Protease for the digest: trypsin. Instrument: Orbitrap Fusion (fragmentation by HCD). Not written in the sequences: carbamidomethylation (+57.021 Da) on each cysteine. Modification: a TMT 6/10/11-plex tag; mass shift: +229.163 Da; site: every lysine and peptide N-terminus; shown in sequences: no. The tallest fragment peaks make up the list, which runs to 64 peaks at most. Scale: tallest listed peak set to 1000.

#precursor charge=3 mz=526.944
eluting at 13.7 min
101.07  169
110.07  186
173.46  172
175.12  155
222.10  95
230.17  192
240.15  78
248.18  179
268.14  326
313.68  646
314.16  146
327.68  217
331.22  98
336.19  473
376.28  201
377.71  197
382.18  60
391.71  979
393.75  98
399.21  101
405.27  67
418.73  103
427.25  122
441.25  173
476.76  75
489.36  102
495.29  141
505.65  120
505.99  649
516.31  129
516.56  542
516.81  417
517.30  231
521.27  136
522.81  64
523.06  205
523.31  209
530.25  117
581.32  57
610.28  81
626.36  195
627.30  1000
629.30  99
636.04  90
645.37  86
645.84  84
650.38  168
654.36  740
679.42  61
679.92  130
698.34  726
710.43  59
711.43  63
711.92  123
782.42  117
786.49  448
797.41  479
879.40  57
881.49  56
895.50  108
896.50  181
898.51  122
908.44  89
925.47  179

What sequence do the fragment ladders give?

The precursor m/z of 526.944 at charge 3+ translates to a neutral mass of 1577.810 Da.

y series, read from the C-terminus, starting from water plus a proton (19.018):
y1 175.12: +156.10 = R
y3 399.21: +224.09 = possibly H + S
y4 530.25: +131.04 = M
y5 627.30: +97.05 = P
y6 698.34: +71.04 = A
y7 797.41: +99.07 = V
y8 925.47: +128.06 = Q
Subtract the last y ion from the whole peptide (MH+): 653.35 = an open gap

b series (read from the N-terminus; start 1.007, a proton):
b1 331.22: +330.21 = T with the terminal +229.16
b2 517.30: +186.08 = W
b3 654.36: +137.06 = H
b4 782.42: +128.06 = Q
b5 881.49: +99.07 = V

So far the sequence reads TWHQVAPM[gap 224.09]R, with masses in place of the unread parts.

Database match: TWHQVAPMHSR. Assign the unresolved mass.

- HS: calculated 224.091, observed 224.09
Total: 1577.809 Da calculated, 1577.810 Da from the precursor.

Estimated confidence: 99%
Assignments: 175.12 = y1, 399.21 = y3, 530.25 = y4, 627.30 = y5, 314.16 = y5++, 698.34 = y6, 797.41 = y7, 925.47 = y8, 331.22 = b1, 517.30 = b2, 654.36 = b3, 327.68 = b3++, 782.42 = b4, 391.71 = b4++, 881.49 = b5, 441.25 = b5++, 476.76 = b6++, 382.18 = y3-NH3, 610.28 = y5-NH3, 908.44 = y8-NH3, 626.36 = a3, 521.27 = precursor-NH3+++, 101.07 = Imm-Q, 110.07 = Imm-H, 230.17 = whole tag